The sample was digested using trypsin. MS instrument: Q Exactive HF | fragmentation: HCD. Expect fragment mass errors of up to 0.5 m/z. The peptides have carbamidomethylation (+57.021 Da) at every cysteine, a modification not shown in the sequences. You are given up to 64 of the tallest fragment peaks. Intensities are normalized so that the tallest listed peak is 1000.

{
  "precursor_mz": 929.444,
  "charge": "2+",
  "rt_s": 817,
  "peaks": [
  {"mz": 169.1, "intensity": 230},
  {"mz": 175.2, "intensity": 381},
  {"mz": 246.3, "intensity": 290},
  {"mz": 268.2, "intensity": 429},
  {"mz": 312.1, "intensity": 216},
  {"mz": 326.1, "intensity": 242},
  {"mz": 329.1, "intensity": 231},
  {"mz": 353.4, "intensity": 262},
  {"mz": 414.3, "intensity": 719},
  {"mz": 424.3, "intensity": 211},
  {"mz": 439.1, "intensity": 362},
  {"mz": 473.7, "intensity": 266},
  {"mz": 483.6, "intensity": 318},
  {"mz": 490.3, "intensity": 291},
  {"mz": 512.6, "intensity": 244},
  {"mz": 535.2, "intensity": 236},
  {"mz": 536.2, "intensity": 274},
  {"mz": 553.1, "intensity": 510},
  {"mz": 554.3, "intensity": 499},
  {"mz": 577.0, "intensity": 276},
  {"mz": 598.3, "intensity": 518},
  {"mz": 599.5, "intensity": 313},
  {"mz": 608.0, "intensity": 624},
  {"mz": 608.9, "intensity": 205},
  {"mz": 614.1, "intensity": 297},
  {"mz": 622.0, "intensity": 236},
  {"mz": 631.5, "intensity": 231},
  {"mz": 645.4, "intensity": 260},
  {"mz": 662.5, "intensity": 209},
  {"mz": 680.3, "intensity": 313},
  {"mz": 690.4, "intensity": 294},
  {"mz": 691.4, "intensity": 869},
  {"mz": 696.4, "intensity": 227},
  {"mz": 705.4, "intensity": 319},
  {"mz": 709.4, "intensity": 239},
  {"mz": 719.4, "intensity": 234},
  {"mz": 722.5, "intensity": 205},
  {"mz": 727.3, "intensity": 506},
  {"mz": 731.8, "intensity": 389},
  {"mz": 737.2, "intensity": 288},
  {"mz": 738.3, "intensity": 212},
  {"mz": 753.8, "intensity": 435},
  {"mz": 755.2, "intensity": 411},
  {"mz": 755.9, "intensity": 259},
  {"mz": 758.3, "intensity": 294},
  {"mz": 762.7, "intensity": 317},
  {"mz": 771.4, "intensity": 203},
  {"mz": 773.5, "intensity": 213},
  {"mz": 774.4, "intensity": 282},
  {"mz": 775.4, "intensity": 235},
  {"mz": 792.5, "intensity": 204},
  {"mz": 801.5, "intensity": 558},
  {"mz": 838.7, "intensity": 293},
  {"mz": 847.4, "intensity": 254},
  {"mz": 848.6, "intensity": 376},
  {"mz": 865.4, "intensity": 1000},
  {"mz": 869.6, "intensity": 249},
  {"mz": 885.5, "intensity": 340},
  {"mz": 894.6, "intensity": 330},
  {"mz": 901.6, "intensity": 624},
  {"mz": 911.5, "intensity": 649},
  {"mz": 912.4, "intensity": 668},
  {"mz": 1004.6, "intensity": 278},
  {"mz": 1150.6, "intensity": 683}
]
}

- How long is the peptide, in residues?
  17 residues in total.

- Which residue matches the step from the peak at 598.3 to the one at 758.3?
  Peak-to-peak difference 160.0; matches cysteine (C) with carbamidomethylation, residue mass 160.0.

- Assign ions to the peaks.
  246.3: y2 +VK | 414.3: y4 +PA | 598.3: y6 +PS | 758.3: y7 +C | 1150.6: y11 | 865.4: y16^2+ | 771.4: b14^2+ | 329.1: b3-H2O | 690.4: b6-H2O

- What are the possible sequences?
  QAFHSHPGTHCPSPAVK (99%)

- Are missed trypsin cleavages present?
  None.

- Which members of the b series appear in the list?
  b14.

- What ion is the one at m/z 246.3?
  Ion: y2. m/z: 246.3. Corresponds to the last 2 residues (VK), charge 1+.

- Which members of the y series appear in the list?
  y2, y4, y6, y7, y11 and y16.